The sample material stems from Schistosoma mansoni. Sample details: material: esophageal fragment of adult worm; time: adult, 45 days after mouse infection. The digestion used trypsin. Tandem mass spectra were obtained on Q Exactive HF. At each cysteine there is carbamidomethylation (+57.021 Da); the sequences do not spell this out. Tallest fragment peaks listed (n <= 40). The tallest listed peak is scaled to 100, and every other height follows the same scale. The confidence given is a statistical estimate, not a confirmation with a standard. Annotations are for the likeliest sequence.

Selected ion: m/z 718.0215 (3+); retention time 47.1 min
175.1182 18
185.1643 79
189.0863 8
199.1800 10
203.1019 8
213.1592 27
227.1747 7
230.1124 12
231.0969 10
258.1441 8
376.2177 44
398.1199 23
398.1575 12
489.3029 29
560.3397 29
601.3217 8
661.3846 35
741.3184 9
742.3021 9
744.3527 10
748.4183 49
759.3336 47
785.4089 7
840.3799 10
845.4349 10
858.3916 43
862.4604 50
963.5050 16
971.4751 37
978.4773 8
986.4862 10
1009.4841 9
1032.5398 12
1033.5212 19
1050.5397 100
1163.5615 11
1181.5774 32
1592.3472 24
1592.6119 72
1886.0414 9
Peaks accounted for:
376.2177 y3 +TQK
489.3029 y4 +L
560.3397 y5 +A
661.3846 y6 +T
748.4183 y7 +S
862.4604 y8 +N
963.5050 y9 +T
1050.5397 y10 +S
1181.5774 y11 +M
213.1592 b2 +LV
744.3527 b9
858.3916 b10 +N
971.4751 b11 +L
258.1441 y2-17
845.4349 y8-17
1033.5212 y10-17
1163.5615 y11-18
840.3799 b10-18
185.1643 a2
189.0863 internal ST
230.1124 internal TQ
ID: LVSGSGGADNLMSTNSTALTQK (very high, 99%)
Precursor error: -2.4 ppm; From protein: Coatomer subunit delta (A0A5K4F7M2); Measured neutral mass: 2151.043 Da; Order not shown by the fragments: L1-V2, S3-D9, T20-K22